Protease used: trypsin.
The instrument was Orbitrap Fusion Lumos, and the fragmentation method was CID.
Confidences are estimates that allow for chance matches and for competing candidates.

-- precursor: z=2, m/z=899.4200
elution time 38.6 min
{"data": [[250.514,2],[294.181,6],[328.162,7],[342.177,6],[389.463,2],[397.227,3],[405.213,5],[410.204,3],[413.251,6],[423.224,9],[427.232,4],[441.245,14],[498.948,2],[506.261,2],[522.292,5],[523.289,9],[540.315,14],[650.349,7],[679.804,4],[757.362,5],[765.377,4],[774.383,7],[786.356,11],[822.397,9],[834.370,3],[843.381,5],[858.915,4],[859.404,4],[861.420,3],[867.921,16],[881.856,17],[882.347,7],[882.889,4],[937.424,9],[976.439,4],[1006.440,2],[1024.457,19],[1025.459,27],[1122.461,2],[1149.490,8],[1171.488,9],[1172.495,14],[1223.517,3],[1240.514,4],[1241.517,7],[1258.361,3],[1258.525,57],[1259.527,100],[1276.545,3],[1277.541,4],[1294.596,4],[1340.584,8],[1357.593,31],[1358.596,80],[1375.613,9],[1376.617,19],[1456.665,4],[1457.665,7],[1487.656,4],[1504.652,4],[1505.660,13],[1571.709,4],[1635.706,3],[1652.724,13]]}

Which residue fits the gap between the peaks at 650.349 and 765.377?
The gap amounts to 115.028; the matching residue is aspartate (D) at residue mass 115.027.

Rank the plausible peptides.
INNVVSM[+15.9949]SDGDQVEFK
Estimated probability: 0.99

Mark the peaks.
- 294.181: y2
- 328.162: internal NNV
- 342.177: b3
- 405.213: y3-H2O
- 413.251: a4
- 423.224: y3
- 427.232: internal NNVV
- 441.245: b4
- 522.292: y4
- 523.289: b5-NH3
- 540.315: b5
- 650.349: y5
- 765.377: y6
- 774.383: b7
- 822.397: y7
- 834.370: y15-NH3^2
- 861.420: b8
- 937.424: y8
- 976.439: b9
- 1006.440: y9-H2O
- 1024.457: y9
- 1171.488: y10
- 1240.514: y11-H2O
- 1258.525: y11
- 1259.527: b12-NH3
- 1276.545: b12
- 1277.541: b12 iso1
- 1357.593: y12
- 1358.596: b13-NH3
- 1375.613: b13
- 1456.665: y13
- 1504.652: b14